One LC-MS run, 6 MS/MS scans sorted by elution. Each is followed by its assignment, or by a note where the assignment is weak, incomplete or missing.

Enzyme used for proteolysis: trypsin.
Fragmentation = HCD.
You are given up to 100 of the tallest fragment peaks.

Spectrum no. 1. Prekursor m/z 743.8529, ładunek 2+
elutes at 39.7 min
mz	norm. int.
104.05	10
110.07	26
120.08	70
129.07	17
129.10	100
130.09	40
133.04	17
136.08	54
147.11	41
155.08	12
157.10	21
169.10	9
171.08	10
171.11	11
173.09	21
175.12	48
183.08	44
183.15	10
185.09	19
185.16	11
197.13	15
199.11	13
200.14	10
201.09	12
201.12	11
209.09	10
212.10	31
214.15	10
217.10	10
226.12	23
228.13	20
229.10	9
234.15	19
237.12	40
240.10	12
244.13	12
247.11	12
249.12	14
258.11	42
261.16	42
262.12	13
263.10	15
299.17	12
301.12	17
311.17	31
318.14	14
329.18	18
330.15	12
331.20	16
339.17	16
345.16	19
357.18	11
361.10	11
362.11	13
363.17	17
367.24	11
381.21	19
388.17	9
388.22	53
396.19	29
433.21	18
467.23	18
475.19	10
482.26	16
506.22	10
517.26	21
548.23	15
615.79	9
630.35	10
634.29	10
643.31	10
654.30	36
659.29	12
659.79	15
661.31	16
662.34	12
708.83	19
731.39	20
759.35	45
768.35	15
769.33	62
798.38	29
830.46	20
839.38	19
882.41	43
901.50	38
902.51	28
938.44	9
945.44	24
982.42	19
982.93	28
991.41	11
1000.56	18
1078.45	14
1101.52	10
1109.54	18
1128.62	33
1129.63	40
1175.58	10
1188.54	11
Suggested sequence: AGGDQIFHLDGDNK (99%)
Chemical formula: C63H95N19O23; Mass error: +4.3 ppm; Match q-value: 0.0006; Measured neutral mass: 1485.691 Da; Cleavage: one end was not made by the enzyme
Peak assignments: y1-H2O 129.10; imm F 120.08; y2 261.16; y1 147.11; y1-NH3 130.09; y7 798.38; imm H 110.07; y8 945.44; y4 433.21; b4 301.12; b2 129.07; y6 661.31; y5 548.23; y2-NH3 244.13; y6-H2O 643.31

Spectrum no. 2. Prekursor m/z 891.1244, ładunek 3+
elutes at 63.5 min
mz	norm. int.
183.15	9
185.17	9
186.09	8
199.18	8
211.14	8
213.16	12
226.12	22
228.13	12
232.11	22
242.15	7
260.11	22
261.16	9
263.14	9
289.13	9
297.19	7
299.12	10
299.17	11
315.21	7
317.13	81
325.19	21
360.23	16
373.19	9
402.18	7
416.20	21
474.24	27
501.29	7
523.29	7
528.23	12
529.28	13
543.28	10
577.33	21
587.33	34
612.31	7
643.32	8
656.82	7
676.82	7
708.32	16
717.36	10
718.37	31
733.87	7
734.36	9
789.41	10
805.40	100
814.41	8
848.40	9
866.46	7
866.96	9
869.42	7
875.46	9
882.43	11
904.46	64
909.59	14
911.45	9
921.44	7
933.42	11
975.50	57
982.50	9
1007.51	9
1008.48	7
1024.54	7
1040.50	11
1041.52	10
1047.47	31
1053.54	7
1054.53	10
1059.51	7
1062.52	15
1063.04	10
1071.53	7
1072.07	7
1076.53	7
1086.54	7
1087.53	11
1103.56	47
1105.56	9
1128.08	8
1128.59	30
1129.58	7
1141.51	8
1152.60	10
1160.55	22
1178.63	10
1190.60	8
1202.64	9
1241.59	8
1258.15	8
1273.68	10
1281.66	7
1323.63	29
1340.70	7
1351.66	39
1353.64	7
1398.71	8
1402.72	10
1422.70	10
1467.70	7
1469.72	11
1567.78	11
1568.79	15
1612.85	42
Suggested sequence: GVC(+57.02)VIQYTHPIEAVQAVSMLNGQR at M+1 (99%)
Chemical formula: C115H188N34O35S2; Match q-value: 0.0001; Measured neutral mass: 2670.351 Da (M+1 peak)
Peak assignments: y7 805.40; b3 317.13; y8 904.46; y9 975.50; y10 1103.56; y15 1612.85; y5 587.33; y6 718.37; y20++ isotope 1128.59; y4 474.24; VC(+57.02)-CO internal 232.11; VC(+57.02) internal 260.11; b4 416.20; b14 isotope 1568.79; y19-H2O++ 1062.52; b5 529.28; VQ internal 228.13; VI internal 213.16; b9-H2O 1040.50; AVQ internal 299.17; b14 1567.78; y13 1402.72; y10-H2O++ 543.28; y19-NH3++ 1063.04; y12 1273.68; b3-H2O 299.12; a3 289.13; PI-CO internal 183.15; y16++ 875.46; y16-NH3++ 866.96; y18++ 1007.51; VI-CO internal 185.17; y11 1202.64; C(+57.02)VI internal 373.19; GQ internal 186.09; PI internal 211.14; y20++ 1128.08; b8 921.44; y16-H2O++ 866.46; YTH internal 402.18; y10-NH3 1086.54; IQ internal 242.15; y19++ 1071.53

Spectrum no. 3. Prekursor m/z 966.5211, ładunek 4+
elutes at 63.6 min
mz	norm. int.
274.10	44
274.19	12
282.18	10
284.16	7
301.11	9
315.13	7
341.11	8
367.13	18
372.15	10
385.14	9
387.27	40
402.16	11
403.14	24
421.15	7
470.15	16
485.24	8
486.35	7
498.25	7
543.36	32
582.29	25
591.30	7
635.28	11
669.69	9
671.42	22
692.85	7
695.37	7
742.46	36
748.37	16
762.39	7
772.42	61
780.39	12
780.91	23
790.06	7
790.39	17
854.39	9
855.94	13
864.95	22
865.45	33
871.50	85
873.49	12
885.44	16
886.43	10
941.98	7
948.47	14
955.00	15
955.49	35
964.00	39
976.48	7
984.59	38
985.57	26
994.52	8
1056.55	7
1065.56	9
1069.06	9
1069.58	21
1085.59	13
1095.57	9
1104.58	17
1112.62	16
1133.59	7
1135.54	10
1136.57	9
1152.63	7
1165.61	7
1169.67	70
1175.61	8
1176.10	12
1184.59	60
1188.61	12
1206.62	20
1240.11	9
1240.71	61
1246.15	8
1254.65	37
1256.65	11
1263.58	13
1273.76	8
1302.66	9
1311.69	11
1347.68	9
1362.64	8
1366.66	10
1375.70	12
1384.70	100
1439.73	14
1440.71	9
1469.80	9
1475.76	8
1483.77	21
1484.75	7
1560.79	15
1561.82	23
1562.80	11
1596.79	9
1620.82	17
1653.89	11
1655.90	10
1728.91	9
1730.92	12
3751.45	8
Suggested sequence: EVTGSDHKPGVVPVSAPAPTPLAGGADIAGQIEAQGVLVR at M+2 (90%)
Chemical formula: C169H278N48O55; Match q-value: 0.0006; Measured neutral mass: 3862.055 Da (M+2 peak)
Peak assignments: b14-H2O 1384.70; y8 871.50; y11 1169.67; y12 1240.71; y3 387.27; b20++ 964.00; y9 984.59; b27++ 1254.65; y7 742.46; b20-NH3++ 955.49; y5 543.36; b16++ 780.91; b18++ 864.95; y6 671.42; b12 1206.62; b23++ 1104.58; y10 1112.62; b16 1560.79; b20-H2O++ 955.00; b18-H2O++ 855.94; y2 274.19; b12-H2O 1188.61; y17 1653.89; PLA internal 282.18; b23-H2O++ 1095.57; GGAD internal 301.11; b22++ 1069.06; b28-NH3++ 1302.66; b8 854.39; b18 1728.91; b27-NH3++ 1246.15; y11-NH3 1152.63; PVS internal 284.16; y4 486.35; b14-H2O++ 692.85

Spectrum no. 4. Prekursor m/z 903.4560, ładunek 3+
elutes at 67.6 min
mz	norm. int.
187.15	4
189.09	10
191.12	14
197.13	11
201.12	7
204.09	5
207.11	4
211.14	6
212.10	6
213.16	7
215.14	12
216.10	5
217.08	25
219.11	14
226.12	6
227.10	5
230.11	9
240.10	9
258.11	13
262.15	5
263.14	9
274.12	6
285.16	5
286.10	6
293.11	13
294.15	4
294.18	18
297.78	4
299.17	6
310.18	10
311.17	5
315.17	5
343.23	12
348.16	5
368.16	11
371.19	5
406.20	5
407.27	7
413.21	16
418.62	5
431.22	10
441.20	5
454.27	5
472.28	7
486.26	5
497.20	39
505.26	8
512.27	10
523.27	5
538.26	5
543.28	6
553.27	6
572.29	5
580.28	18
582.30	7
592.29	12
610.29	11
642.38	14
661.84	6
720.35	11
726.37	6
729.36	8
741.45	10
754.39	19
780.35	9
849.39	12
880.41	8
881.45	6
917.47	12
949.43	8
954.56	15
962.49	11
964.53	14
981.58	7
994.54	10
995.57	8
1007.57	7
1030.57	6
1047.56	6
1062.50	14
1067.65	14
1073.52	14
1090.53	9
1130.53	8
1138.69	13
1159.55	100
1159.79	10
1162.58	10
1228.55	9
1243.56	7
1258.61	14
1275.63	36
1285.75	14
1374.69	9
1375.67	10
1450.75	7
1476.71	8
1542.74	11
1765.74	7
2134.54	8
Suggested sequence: VSYGHPLPITQEQVPLN(-17.03)GWAFESR (35%); something unlisted (65%)
Measured neutral mass: 2707.346 Da
Peak assignments: y10 1159.55; b7 754.39; y10++ 580.28; y9 1062.50; b9 964.53; b13 1450.75; b10-H2O 1047.56; b12++ 661.84; y2 262.15; y4 538.26; AFE internal 348.16

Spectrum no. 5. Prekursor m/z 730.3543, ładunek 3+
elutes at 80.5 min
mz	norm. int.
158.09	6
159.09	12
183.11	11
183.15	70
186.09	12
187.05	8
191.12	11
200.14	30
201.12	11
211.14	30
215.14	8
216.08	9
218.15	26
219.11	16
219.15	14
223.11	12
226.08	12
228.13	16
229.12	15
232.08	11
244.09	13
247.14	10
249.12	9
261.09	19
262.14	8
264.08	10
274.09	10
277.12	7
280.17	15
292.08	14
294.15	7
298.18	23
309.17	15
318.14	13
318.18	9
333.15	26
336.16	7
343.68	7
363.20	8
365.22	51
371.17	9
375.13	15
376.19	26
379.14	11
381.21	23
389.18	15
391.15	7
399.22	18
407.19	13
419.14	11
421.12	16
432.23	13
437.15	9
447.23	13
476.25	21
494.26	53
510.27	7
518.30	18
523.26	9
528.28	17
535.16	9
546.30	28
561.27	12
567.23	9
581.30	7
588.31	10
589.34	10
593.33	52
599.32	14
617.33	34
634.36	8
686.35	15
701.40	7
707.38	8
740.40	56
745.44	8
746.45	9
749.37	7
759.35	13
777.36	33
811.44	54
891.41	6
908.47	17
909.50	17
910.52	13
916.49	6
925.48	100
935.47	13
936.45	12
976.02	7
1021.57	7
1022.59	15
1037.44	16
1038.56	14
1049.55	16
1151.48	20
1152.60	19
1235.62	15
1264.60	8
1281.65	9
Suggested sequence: PISTFAC(+57.02)MENINAFVEFAK (99%)
Chemical formula: C99H149N23O29S2; Mass error: +3.5 ppm; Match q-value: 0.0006; Measured neutral mass: 2188.041 Da
Peak assignments: y8 925.48; a2 183.15; y6 740.40; y7 811.44; y4 494.26; y5 593.33; y3 365.22; b6 617.33; b7 777.36; y2-H2O 200.14; b2 211.14; b5 546.30; y2 218.15; FVE internal 376.19; b4-H2O 381.21; b3 298.18; y4-H2O 476.25; b10 1151.48; y10 1152.60; ME internal 261.09; b4 399.22; a5 518.30; b5-H2O 528.28; FA internal 219.11; b9 1037.44; C(+57.02)ME internal 421.12; NI internal 228.13; VE internal 229.12; MEN internal 375.13; b3-H2O 280.17; C(+57.02)M internal 292.08; b6-H2O 599.32; FV-CO internal 219.15; y9 1038.56; STF-H2O internal 318.14; EN internal 244.09; b7-H2O 759.35; AFVE internal 447.23; STFA internal 407.19; EN-H2O internal 226.08; NA internal 186.09; y3++ 183.11; FA-CO internal 191.12; FAC(+57.02) internal 379.14; y2-NH3 201.12; AC(+57.02) internal 232.08; C(+57.02)M-CO internal 264.08; FV internal 247.14; TF internal 249.12; C(+57.02)MEN internal 535.16; FVEF internal 523.26; AFV internal 318.18; y11 1281.65; EF internal 277.12; STF internal 336.16; a7 749.37; NA-CO internal 158.09

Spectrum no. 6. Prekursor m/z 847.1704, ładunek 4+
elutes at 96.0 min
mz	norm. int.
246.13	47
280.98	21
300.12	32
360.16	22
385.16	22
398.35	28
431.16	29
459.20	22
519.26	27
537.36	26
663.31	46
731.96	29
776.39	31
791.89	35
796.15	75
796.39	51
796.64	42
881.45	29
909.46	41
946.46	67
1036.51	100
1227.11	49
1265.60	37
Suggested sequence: VSIEQNFQPLYNQFVNAIENPYLDQC(+57.02)IK at M+1 (35%); VSIEQNFQPLYNQFVN(+0.98)AIENPYLDQC(+57.02)IK (10%); VSIEQNFQPLYN(+0.98)QFVNAIENPYLDQC(+57.02)IK (10%); VSIEQNFQPLYNQFVNAIEN(+0.98)PYLDQC(+57.02)IK (5%); something unlisted (40%)
Deamidation and a 13C precursor both add about 1 Da.
Measured neutral mass: 3384.652 Da (M+1 peak)
Peak assignments (first sequence): y8 1036.51; b8 946.46; y5 663.31; y6 776.39; LYNQ internal 519.26